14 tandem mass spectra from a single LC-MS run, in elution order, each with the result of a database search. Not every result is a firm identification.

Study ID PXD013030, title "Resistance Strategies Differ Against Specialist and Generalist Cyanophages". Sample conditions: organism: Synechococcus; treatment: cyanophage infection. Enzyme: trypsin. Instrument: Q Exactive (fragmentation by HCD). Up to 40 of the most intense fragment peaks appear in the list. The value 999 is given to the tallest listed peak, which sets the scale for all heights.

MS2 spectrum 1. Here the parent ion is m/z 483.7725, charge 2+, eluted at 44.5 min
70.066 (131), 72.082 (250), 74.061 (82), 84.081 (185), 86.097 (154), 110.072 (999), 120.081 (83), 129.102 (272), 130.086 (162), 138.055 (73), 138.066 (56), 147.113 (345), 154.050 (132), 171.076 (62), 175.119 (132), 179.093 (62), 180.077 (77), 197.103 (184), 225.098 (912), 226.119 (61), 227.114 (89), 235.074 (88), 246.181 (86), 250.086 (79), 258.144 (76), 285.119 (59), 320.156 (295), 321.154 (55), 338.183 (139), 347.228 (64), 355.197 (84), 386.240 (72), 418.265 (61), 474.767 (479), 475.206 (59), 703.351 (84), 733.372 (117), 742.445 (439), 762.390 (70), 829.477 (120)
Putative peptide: HSPQVASIK
Chance of being right: 99%
Bond coverage: 5 of 8 | Order not fixed by the main ion series: P3-V5, S7-I8
What each peak is:
70.066,immonium P
72.082,immonium V
84.081,immonium K-NH3
86.097,immonium L/I
110.072,immonium H
129.102,y1-H2O
130.086,y1-NH3
147.113,y1
197.103,a2
225.098,b2
226.119,PQ internal
258.144,VAS internal
347.228,y3
418.265,y4
474.767,parent-H2O^2
742.445,y7
829.477,y8

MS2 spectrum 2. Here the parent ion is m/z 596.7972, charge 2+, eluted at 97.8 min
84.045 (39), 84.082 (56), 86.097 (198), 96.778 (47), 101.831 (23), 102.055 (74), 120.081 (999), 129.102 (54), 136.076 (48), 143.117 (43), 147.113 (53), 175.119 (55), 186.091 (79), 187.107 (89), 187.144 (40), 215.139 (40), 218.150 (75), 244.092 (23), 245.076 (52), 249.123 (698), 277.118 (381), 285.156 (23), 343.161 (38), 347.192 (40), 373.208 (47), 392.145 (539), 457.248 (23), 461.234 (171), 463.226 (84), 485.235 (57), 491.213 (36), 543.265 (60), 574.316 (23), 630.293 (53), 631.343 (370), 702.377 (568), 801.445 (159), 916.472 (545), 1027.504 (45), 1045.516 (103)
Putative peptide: no peptide assigned

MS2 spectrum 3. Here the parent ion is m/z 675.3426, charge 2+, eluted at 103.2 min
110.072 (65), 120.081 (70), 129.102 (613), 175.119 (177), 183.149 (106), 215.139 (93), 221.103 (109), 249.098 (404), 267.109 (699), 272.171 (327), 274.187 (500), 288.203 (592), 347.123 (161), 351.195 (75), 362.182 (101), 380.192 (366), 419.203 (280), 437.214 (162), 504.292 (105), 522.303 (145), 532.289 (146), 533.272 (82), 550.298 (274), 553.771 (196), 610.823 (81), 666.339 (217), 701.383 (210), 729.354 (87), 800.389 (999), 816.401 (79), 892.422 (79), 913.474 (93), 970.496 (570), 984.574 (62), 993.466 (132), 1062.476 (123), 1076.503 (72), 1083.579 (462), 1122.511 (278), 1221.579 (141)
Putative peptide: unknown

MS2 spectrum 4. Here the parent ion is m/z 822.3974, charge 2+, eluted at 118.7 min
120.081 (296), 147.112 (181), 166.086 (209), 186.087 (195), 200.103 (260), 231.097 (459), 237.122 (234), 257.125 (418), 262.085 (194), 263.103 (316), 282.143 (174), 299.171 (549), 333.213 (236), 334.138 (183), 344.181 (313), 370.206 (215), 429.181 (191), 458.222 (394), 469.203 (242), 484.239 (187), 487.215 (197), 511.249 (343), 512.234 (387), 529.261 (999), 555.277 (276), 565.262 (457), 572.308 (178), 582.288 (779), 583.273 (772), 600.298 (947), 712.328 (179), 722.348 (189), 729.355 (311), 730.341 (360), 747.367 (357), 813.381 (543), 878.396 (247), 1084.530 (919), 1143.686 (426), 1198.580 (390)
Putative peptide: not identified

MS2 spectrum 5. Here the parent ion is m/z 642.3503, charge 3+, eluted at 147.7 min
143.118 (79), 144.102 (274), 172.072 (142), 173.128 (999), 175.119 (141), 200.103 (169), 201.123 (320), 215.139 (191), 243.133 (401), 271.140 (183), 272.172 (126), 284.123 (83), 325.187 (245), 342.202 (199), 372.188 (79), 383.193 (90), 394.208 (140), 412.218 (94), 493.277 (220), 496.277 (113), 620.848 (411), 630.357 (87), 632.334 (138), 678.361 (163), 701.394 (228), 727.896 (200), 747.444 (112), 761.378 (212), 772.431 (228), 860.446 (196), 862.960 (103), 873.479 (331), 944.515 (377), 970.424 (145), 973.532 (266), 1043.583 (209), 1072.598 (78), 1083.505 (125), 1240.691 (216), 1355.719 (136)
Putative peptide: SLGNVVDPAVIIDGGKN[Deamidated]QK
Chance of being right: 50%
Other possibilities: SLGNVVDPAVIIDGGKNQ[Deamidated]K - 40%
The doubt is over which residue is modified.
What each peak is (first sequence):
172.072,GN internal
173.128,a2
201.123,b2
271.140,GNV internal
284.123,DPA internal
342.202,IID internal
372.188,b4
383.193,VDPA internal
620.848,y12^2
632.334,y6
678.361,y13^2
727.896,y14^2
860.446,y8
862.960,y17^2
973.532,y9
1072.598,y10
1240.691,y12
1355.719,y13

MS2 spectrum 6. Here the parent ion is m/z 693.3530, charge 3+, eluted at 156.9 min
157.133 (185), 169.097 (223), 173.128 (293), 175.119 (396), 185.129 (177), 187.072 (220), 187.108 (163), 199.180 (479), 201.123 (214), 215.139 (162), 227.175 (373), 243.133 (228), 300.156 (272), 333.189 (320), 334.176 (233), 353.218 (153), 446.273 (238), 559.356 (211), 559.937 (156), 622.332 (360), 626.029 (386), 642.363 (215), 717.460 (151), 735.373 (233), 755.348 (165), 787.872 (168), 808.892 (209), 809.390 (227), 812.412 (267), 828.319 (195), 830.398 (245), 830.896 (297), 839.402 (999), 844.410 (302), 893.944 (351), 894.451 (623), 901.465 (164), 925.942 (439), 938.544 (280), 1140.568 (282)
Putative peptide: ILYAM[Oxidation]YELGLTSDRPYR selected as M+1
Chance of being right: 90%
Bond coverage: 6 of 16 | Order not fixed by the main ion series: Y6-L10, T11-Y16
What each peak is:
175.119,y1
199.180,a2
227.175,b2
300.156,ELG internal
735.373,y12^2
808.892,y13^2
809.390,y13^2+i
812.412,y14-CH4SO^2
844.410,y14^2
893.944,y15-CH4SO^2
894.451,y7
925.942,y15^2

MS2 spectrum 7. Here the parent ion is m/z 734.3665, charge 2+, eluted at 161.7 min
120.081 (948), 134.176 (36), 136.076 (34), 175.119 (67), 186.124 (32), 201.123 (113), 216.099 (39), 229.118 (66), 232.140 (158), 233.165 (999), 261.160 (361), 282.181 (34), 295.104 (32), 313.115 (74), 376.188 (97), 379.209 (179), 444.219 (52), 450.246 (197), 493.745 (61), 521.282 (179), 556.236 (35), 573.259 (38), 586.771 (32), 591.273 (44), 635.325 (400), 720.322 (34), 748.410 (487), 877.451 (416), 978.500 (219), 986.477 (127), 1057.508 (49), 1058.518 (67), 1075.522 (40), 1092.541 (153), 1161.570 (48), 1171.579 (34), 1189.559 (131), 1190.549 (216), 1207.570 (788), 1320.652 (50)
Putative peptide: FLS[Formyl]NTELNAAFGR
Chance of being right: 90%
Bond coverage: 12 of 12 | Order not fixed by the main ion series: none
What each peak is:
120.081,immonium F
175.119,y1
201.123,LS[Formyl]-CO internal
216.099,NT internal
229.118,LS[Formyl] internal
232.140,y2
233.165,a2
261.160,b2
376.188,b3
379.209,y3
450.246,y4
521.282,y5
591.273,b5
635.325,y6
720.322,b6
748.410,y7
877.451,y8
978.500,y9
1075.522,y10-NH3
1092.541,y10
1189.559,y11-H2O
1190.549,y11-NH3
1207.570,y11
1320.652,y12

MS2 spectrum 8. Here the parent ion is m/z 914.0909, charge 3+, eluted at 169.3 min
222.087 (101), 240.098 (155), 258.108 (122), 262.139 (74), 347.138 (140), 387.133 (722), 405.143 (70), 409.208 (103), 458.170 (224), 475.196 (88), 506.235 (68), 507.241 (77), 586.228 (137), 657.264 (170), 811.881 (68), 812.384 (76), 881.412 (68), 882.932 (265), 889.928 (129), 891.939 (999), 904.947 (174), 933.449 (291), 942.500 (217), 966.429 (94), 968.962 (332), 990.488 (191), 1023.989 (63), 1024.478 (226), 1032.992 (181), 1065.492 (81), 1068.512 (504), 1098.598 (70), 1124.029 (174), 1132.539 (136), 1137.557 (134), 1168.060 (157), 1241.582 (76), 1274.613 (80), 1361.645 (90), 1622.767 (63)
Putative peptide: EAM[Oxidation]AEALAKGENFSHFGPEANLFDK selected as M+1
Chance of being right: 80%
Other possibilities: EAM[Oxidation]AEALAKGEN[Deamidated]FSHFGPEANLFDK - 10%
A deamidated peptide is hard to tell from a heavier isotope of the unmodified one.
What each peak is (first sequence):
262.139,y2
409.208,y3
811.881,y14^2
812.384,y14^2+i
968.962,y17^2
990.488,y9
1137.557,y10
1274.613,y11
1361.645,y12
1622.767,y14

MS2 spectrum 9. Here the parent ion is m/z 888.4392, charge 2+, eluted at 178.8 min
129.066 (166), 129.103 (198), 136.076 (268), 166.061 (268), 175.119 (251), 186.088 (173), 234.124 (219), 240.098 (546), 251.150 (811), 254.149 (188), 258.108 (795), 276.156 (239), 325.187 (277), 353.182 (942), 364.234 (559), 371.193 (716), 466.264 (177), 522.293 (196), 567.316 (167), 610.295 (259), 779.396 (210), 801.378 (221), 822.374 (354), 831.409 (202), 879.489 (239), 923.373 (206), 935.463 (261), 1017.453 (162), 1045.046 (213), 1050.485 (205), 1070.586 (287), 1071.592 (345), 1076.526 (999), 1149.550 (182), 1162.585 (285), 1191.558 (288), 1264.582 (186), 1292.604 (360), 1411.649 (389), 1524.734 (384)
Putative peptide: IHLFDVDLPDGNTYR selected as M+1
Chance of being right: 90%
Bond coverage: 9 of 14 | Order not fixed by the main ion series: I1-H2, P9-D10, G11-Y14
What each peak is:
136.076,immonium Y
175.119,y1
251.150,b2
364.234,b3
610.295,y5
822.374,y7
935.463,y8
1050.485,y9
1149.550,y10
1264.582,y11
1411.649,y12
1524.734,y13

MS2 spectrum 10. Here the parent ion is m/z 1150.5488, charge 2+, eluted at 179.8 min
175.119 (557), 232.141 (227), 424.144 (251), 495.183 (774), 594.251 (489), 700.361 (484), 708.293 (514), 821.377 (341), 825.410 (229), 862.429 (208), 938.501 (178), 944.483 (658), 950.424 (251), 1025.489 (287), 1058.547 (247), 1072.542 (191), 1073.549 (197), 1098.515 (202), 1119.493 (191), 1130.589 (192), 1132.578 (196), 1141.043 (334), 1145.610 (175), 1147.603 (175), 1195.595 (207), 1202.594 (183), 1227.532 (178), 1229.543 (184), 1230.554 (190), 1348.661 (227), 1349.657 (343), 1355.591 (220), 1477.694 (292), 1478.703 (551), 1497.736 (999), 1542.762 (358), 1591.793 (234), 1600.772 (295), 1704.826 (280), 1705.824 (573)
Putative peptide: AHSEAVNIEFEQPFPVEEAR selected as M+1
Chance of being right: 60%
Other possibilities: AHSEAVN[Deamidated]IEFEQPFPVEEAR - 20%
A deamidated peptide is hard to tell from a heavier isotope of the unmodified one.
What each peak is (first sequence):
175.119,y1
700.361,y6
944.483,y8
1072.542,y9
1073.549,y9+i
1098.515,b10
1141.043,parent-H2O^2
1348.661,y11
1349.657,y11+i
1477.694,y12
1478.703,y12+i
1704.826,y14
1705.824,y14+i

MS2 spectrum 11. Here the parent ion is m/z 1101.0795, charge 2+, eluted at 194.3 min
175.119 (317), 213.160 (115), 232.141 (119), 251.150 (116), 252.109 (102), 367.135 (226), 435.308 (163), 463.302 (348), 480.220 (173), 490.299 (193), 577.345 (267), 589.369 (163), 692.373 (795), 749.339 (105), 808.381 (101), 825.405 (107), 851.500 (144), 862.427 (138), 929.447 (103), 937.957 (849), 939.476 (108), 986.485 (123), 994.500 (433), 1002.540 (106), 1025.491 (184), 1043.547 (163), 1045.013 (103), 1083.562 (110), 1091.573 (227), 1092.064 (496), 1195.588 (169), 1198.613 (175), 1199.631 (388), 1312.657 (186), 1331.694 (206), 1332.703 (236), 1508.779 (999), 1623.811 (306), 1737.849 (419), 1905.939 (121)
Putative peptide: VLLHNDPVNTMDYVVTTLR selected as M+1
Chance of being right: 99%
Bond coverage: 11 of 18 | Order not fixed by the main ion series: V1-L2, P7-V8, T10-D12, Y13-V14, T16-L18
What each peak is:
175.119,y1
213.160,b2
251.150,LH internal
252.109,HN internal
367.135,HND internal
435.308,a4
463.302,b4
480.220,LHND internal
490.299,y4
577.345,b5
589.369,y5
692.373,b6
851.500,y7
929.447,y16-NH3^2
937.957,y16^2
994.500,y17^2
1002.540,b9
1091.573,parent-H2O^2
1092.064,parent-NH3^2
1198.613,y10
1312.657,y11
1508.779,y13
1623.811,y14
1737.849,y15

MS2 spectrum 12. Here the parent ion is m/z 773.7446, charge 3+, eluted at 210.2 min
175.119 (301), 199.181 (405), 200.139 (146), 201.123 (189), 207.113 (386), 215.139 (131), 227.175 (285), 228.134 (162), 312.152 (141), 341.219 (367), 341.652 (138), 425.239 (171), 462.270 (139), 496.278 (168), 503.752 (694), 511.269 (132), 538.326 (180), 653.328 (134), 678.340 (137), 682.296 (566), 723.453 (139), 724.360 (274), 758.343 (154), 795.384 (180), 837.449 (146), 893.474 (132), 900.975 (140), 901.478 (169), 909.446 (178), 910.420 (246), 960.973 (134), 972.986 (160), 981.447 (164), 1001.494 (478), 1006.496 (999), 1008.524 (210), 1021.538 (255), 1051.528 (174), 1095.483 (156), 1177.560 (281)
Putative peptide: IINITSVVGLMGNPGQANYSAAK selected as M+1
Chance of being right: 90%
Bond coverage: 7 of 22 | Order not fixed by the main ion series: I4-M11, G12-N13, G15-Q16, N18-K23
What each peak is:
199.181,a2
200.139,y2-H2O
201.123,y2-NH3
215.139,IT internal
227.175,b2
228.134,IN internal
341.219,b3
503.752,y10^2
538.326,b5-NH3
653.328,y6
724.360,y7
909.446,y9
1006.496,y10
1177.560,y12

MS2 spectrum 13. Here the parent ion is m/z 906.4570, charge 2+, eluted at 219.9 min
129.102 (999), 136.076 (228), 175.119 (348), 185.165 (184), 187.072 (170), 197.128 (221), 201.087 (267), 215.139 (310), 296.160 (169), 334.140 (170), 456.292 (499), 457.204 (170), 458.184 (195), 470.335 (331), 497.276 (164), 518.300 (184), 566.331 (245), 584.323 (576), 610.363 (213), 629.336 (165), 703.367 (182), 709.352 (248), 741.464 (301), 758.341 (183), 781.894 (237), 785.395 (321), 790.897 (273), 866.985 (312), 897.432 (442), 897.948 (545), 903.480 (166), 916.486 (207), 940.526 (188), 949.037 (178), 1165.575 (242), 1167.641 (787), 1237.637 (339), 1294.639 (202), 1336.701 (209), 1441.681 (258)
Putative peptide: EIKFEFDTVDK[Carbamidomethyl]LDVG
Chance of being right: 20%
Other possibilities: EIKFEFDTVDKLD[Carbamidomethyl]VG - 5%; EIKFEFDTVD[Carbamidomethyl]KLDVG - 5%
The doubt is over which residue is modified.
What each peak is (first sequence):
215.139,a2
518.300,b4
629.336,b5-H2O
703.367,y6
785.395,y13^2
897.948,parent-NH3^2
903.480,y8
1165.575,y10
1294.639,y11
1441.681,y12

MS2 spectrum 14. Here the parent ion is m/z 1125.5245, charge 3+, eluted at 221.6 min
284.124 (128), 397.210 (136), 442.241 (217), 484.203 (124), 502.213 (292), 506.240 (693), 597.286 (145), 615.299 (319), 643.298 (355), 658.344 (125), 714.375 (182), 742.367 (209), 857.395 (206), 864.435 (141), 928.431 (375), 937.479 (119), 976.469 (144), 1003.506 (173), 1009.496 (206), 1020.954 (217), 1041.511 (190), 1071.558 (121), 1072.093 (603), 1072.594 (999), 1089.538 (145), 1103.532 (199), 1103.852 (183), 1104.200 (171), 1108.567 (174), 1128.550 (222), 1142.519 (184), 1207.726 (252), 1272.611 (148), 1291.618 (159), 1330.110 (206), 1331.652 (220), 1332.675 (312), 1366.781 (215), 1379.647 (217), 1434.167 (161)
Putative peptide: DSVEALVDYMKDPTSYDGEYSIADVHPSLR selected as M+2
Chance of being right: 60%
What each peak is:
284.124,b3-H2O
484.203,b5-H2O
502.213,b5
597.286,b6-H2O
615.299,b6
714.375,b7
1272.611,y22^2
1330.110,y23^2
1379.647,y24^2